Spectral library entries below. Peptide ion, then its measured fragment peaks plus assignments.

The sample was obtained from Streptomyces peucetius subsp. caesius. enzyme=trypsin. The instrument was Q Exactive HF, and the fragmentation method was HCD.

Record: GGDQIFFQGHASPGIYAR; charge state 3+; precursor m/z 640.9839
• 133.0606   21
• 136.0757   60 (immonium Y)
• 143.1179   26
• 154.0501   11
• 158.0928   15 (y1-NH3)
• 160.0768   11
• 167.0928   11
• 171.1132   12
• 173.0560   12
• 175.1195   54 (y1)
• 178.0610   9
• 178.0865   9
• 183.1122   12
• 187.0710   9
• 195.0879   16
• 197.1275   14
• 199.1078   11
• 201.1227   12
• 209.1031   16
• 214.1548   13
• 223.1077   100
• 224.1827   22
• 230.0772   45 (b3)
• 233.1647   13
• 235.0751   13
• 235.1202   44
• 235.1422   13
• 244.0923   55
• 247.1034   27
• 251.1021   10
• 255.1446   11
• 266.1235   11 (internal GHA)
• 267.1497   16
• 272.1716   12
• 276.1329   11
• 295.1416   9
• 301.4954   17
• 308.1226   10
• 325.1868   11
• 341.1094   12 (b4-NH3)
• 352.1996   12
• 358.1352   29 (b4)
• 364.1615   21
• 369.1819   9
• 369.2252   81
• 394.1737   14
• 398.2039   9
• 408.1831   10
• 409.2214   11 (y3)
• 426.1953   17
• 426.2530   10
• 436.1814   9
• 442.2106   9
• 463.2282   29
• 486.2576   20 (y9²⁺)
• 486.7515   9
• 497.2407   11
• 498.2648   20
• 514.7679   12 (y10²⁺)
• 541.2520   11
• 561.2786   13
• 569.7910   12 (y11-H2O²⁺)
• 570.2878   19 (y11-NH3²⁺)
• 570.7795   10
• 579.3082   9
• 589.2872   15
• 591.2878   17
• 597.3378   17
• 609.3080   11
• 617.2783   9
• 628.2836   8
• 643.3265   10 (y12-H2O²⁺)
• 652.3279   20 (y12²⁺)
• 659.3471   9 (y6-NH3)
• 668.3760   38
• 676.3767   92 (y6)
• 688.3137   9
• 713.3683   9
• 725.8685   36 (y13²⁺)
• 763.4109   63 (y7)
• 767.8658   8
• 774.4100   9
• 781.4507   9
• 782.4219   10 (y14²⁺)
• 782.9051   10
• 813.4117   12
• 834.4444   66 (y8)
• 914.4738   14
• 940.4647   10
• 941.4656   11
• 971.5035   23 (y9)
• 979.5579   31
• 1028.5309   55 (y10)
• 1045.5006   17
• 1046.5284   10
• 1078.6254   10
• 1156.5806   15 (y11)
• 1207.6685   15
• 1725.6071   8
• 1950.5402   10
Conf.: 99%

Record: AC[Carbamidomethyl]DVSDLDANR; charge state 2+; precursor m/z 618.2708
• 86.0970   18 (immonium L/I)
• 89.0714   54
• 102.0557   5
• 110.0717   29
• 112.0879   9 (immonium R-NH3)
• 115.0868   28
• 120.0804   6
• 126.0552   5
• 129.1023   38
• 130.0863   5
• 133.0425   4 (immonium C(cam))
• 136.0761   7
• 141.0661   14
• 143.1180   11
• 147.1127   8
• 158.0930   12 (y1-NH3)
• 159.0769   6
• 159.0914   5
• 175.1193   70 (y1)
• 176.2383   4
• 185.0561   6
• 185.1285   6
• 186.1243   5
• 187.1080   10 (internal VS)
• 201.1235   5
• 204.0798   22 (a2)
• 209.1041   5
• 212.1034   12
• 213.0871   5
• 215.0489   32
• 216.0988   10
• 224.1302   24
• 232.0753   47 (b2)
• 256.0926   47
• 272.1342   9 (y2-NH3)
• 276.0656   26 (internal C[Carbamidomethyl]D)
• 276.6843   4
• 301.5153   12
• 308.1720   11
• 347.1017   65 (b3)
• 347.1438   7
• 358.2082   32
• 360.1986   43 (y3)
• 375.1339   10 (internal C[Carbamidomethyl]DV)
• 386.2144   62
• 418.1781   9
• 475.2274   15 (y4)
• 490.2502   11
• 588.3102   46 (y5)
• 601.2878   7
• 703.3388   31 (y6)
• 778.3809   14
• 779.3965   8
• 790.3701   100 (y7)
• 791.3834   20
• 850.3755   46
• 851.3669   17
• 876.3988   6
• 889.4329   31 (y8)
• 890.4525   9
• 1004.4651   59 (y9)
Conf.: 99%

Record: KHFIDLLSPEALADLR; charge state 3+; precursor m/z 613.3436
• 129.1028   8
• 132.0811   8
• 136.0758   15
• 143.1176   12
• 157.0611   8
• 158.0922   5 (y1-NH3)
• 159.0916   8
• 172.1283   5
• 175.1192   24 (y1)
• 183.1121   5 (internal LS-H2O)
• 185.0921   10 (internal SP)
• 185.1288   9 (internal AL)
• 192.4175   5
• 197.1291   5
• 199.1079   27 (internal PE-CO)
• 201.1231   12 (internal LS)
• 201.7492   5
• 202.1239   5
• 227.1018   27 (internal PE)
• 229.1181   12 (y4-NH3²⁺)
• 254.1148   5
• 255.1466   8 (b4-NH3²⁺)
• 256.2023   5
• 266.1597   5 (b2)
• 270.1232   9
• 271.1732   5 (y2-NH3)
• 272.1733   10
• 288.1342   6
• 288.2028   100 (y2)
• 298.1408   13 (internal PEA)
• 301.4909   5
• 301.5245   13
• 306.1796   12
• 355.2055   6
• 376.1862   7 (internal FID)
• 381.2144   5
• 385.2538   16
• 403.2339   7 (y3)
• 442.7473   13 (y8²⁺)
• 474.2682   14 (y4)
• 498.3369   10
• 583.3528   9
• 587.3456   17 (y5)
• 597.2876   6 (internal PEALAD)
• 607.3487   5 (p-H2O³⁺)
• 611.3486   21
• 626.3330   6 (b11²⁺)
• 630.3563   8
• 658.3871   37 (y6)
• 712.3953   23
• 713.3900   6 (y13²⁺)
• 739.4172   6
• 754.4180   13 (b6)
• 761.9281   21
• 787.4225   14 (y7)
• 788.4421   6
• 841.4526   12
• 884.4804   38 (y8)
• 954.5344   9 (b8)
• 971.5096   10 (y9)
• 972.5150   13
• 1000.5789   7
• 1040.5458   5
Conf.: 99%

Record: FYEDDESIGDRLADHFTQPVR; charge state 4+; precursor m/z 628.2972
• 175.1196   28 (y1)
• 181.0605   8
• 189.0866   6 (internal ES-CO)
• 199.0713   12 (internal ES-H2O)
• 203.0657   4 (internal DD-CO)
• 217.0797   8 (internal ES)
• 223.1082   5
• 224.2256   15
• 225.0989   4
• 227.0660   11 (internal ED-H2O)
• 231.0620   6 (internal DD)
• 245.0758   13 (internal ED)
• 255.1445   12
• 265.1188   21 (internal YE-CO)
• 272.1724   19
• 283.1441   100 (a2)
• 283.1796   5
• 293.1134   10 (internal YE)
• 295.2607   4
• 300.1162   4
• 301.5212   11
• 311.1380   12 (b2)
• 314.0959   5
• 332.1051   4
• 342.0940   15 (internal EDD-H2O)
• 351.6649   4
• 354.2128   11 (y3-NH3)
• 360.1020   8 (internal EDD)
• 371.2407   22 (y3)
• 383.6001   3
• 385.2550   14
• 442.7391   9 (y7²⁺)
• 456.2554   5 (internal DRLA)
• 499.2955   9 (y4)
• 516.3035   20
• 517.2993   5
• 540.1608   4
• 565.3019   3
• 571.6322   6
• 600.3466   45 (y5)
• 603.3269   37
• 608.3058   5
• 614.6475   4
• 648.7870   4
• 652.9886   7
• 662.7950   5
• 670.3625   8 (y11²⁺)
• 670.8688   8 (y11²⁺ 13C)
• 702.3220   22
• 703.3088   5
• 704.3156   7
• 722.6835   6
• 727.8231   4
• 728.0119   11
• 734.0035   7 (y19³⁺)
• 734.3469   7
• 747.4155   35 (y6)
• 747.8781   5 (y13-NH3²⁺)
• 756.3903   22 (y13²⁺)
• 766.3877   34
• 801.3875   18
• 812.9260   16 (y14²⁺)
• 828.4145   6
• 856.4511   21 (y15²⁺)
• 884.4700   41 (y7)
• 895.4281   14
• 902.4283   6
• 920.9690   6 (y16²⁺)
• 978.4770   13 (y17²⁺)
• 982.4615   12 (y8-NH3)
• 983.4771   5
• 1035.9958   6 (y18²⁺)
• 1036.4915   13 (y18²⁺ 13C)
• 1083.5126   10
• 1084.5007   6
• 1101.5033   6
• 1118.5017   9
• 1187.5155   10
• 1298.5579   6
• 1316.5394   9
• 1317.5747   5
• 1647.6814   4
Conf.: 98%

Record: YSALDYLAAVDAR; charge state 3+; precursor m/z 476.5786
• 101.0711   5
• 112.0871   5 (immonium R-NH3)
• 114.0668   6
• 115.0870   12 (internal AA-CO)
• 120.0813   22
• 129.1025   14
• 130.0648   4
• 136.0759   60 (immonium Y)
• 143.0818   7 (internal AA)
• 143.1180   15 (internal AV-CO)
• 146.0806   7
• 147.1133   6
• 157.0973   6
• 157.1336   6 (internal AL-CO)
• 158.0925   12 (y1-NH3)
• 159.0774   6 (internal SA)
• 159.0927   5
• 167.0557   8
• 170.0923   14
• 171.1130   8 (internal AV)
• 175.1192   45 (y1)
• 185.1293   5 (internal AL)
• 197.1285   8
• 212.1042   10
• 225.0416   9
• 229.1267   4 (y2-NH3)
• 233.0918   12 (b2-H2O)
• 233.1645   7
• 239.0954   14
• 242.1520   6 (internal AAV)
• 246.1296   7
• 246.1562   100 (y2)
• 251.1011   9 (b2)
• 255.1453   24
• 272.1683   5
• 283.1409   13
• 295.1041   8
• 299.0622   12
• 300.1550   9 (internal ALD)
• 301.5053   14
• 301.5412   6
• 304.1304   5 (b3-H2O)
• 357.1816   4
• 361.1836   26 (y3)
• 369.1747   7
• 383.9816   5
• 387.1859   6 (internal SALD)
• 419.1584   6
• 432.2187   9
• 460.2520   19 (y4)
• 460.9525   8
• 478.3011   15
• 478.9576   6
• 500.0944   4
• 503.2580   10
• 504.2491   5
• 531.2886   36 (y5)
• 532.2339   7
• 550.2522   12 (b5)
• 602.3266   57 (y6)
• 616.3400   7
• 637.3710   6
• 695.3038   5 (b6-H2O)
• 713.3102   5 (b6)
• 733.4567   4
• 786.4508   5
Conf.: 99%

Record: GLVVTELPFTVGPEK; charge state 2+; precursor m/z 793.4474
• 110.0718   22
• 120.0813   11 (immonium F)
• 129.1025   13 (y1-H2O)
• 136.0762   17
• 143.1177   27 (a2)
• 147.1133   8 (y1)
• 155.0811   8
• 155.1176   26
• 169.0963   6
• 171.1129   27 (b2)
• 171.1490   6
• 173.1289   6
• 175.1192   15
• 183.1136   7
• 183.1496   38
• 185.1286   13
• 197.1275   7
• 199.1445   6
• 200.1397   100
• 201.1236   8
• 211.1440   32
• 212.1033   11
• 216.1342   12
• 223.1081   21
• 225.1601   16
• 227.1029   10
• 228.1339   24
• 231.0994   7
• 240.1357   8
• 245.0771   6
• 251.1049   6
• 251.1508   10
• 256.1313   7
• 266.1245   16
• 270.1814   43 (b3)
• 272.1723   21
• 278.1543   7
• 284.1239   7 (internal GPE)
• 297.1919   7
• 301.4973   7
• 302.0974   7
• 310.1396   6
• 312.1539   6
• 324.2292   13
• 325.1880   9
• 346.1771   7 (internal PFT)
• 366.1297   9
• 373.2094   12 (y3)
• 379.2115   6
• 383.1936   9 (internal VGPE)
• 425.2228   9
• 430.2306   40 (y4)
• 433.2910   7
• 461.2849   11
• 474.2703   10
• 496.2816   6
• 529.2982   13 (y5)
• 569.3077   8
• 581.3264   6 (b6-H2O)
• 587.3513   7
• 589.3466   10
• 595.3555   6
• 598.8170   8
• 599.3339   8 (b6)
• 614.3463   6
• 630.3467   9 (y6)
• 631.8684   8
• 688.4209   9
• 700.4084   12
• 706.3505   14
• 734.4222   12
• 762.3457   6
• 789.3972   7
• 799.4787   20
• 800.4704   6
• 833.3817   8
• 863.4630   7
• 874.4653   67 (y8)
• 898.5519   30
• 920.4208   24
• 934.5004   26
• 954.4464   7
• 987.5470   21 (y9)
• 988.5637   8
• 997.6196   40
• 1016.5385   28
• 1026.5297   6
• 1033.5071   18
• 1034.5322   13
• 1090.5806   8
• 1116.5940   6 (y10)
• 1125.6793   35
• 1150.5688   6
• 1187.5825   6
• 1194.6398   20
• 1217.6442   24 (y11)
• 1243.6370   9
• 1262.7271   12
• 1316.7024   8 (y12)
• 1357.7015   20
Conf.: 99%